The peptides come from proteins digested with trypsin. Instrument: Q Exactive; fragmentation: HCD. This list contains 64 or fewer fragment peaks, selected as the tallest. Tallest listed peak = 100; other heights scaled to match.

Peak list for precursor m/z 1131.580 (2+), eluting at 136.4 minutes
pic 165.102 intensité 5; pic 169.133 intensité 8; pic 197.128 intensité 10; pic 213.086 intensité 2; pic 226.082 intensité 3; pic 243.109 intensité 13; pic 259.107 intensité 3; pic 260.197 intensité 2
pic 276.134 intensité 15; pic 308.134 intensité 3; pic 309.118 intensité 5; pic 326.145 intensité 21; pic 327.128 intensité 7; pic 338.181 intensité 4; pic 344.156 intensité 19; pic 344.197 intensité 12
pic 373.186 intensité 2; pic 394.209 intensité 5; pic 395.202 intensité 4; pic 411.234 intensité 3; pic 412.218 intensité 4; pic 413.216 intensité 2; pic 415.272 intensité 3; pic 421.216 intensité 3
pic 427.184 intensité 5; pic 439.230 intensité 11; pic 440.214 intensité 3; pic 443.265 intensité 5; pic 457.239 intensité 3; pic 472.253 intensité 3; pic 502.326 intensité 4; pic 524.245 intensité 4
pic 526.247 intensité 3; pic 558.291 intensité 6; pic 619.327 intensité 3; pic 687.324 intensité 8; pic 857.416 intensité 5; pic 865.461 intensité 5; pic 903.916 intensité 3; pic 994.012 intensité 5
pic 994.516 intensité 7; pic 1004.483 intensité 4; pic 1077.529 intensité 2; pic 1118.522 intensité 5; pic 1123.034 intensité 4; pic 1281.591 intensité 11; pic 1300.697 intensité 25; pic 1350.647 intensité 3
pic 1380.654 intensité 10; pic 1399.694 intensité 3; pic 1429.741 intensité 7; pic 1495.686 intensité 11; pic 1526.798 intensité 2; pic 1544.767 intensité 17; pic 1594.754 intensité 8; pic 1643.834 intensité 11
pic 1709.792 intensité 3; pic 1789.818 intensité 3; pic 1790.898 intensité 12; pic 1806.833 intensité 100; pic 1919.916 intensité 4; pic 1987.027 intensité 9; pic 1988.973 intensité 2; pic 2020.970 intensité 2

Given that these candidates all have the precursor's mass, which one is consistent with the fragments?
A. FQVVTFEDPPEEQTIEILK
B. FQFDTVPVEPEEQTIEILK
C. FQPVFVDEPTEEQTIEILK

FQPVFVDEPTEEQTIEILK (C).

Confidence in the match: near certain, 99%
Peak identities: b2-NH3+ = 259.107, y2+ = 260.197, b2+ = 276.134, internal-PVF = 344.197, b3+ = 373.186, internal-PVFV = 443.265, b4+ = 472.253, y4+ = 502.326, internal-PVFVD = 558.291, b5+ = 619.327, y17++ = 994.012, y17++ isotope = 994.516, y11+ = 1300.697, y12+ = 1429.741, y13+ = 1544.767, y14+ = 1643.834, y15+ = 1790.898, y17+ = 1987.027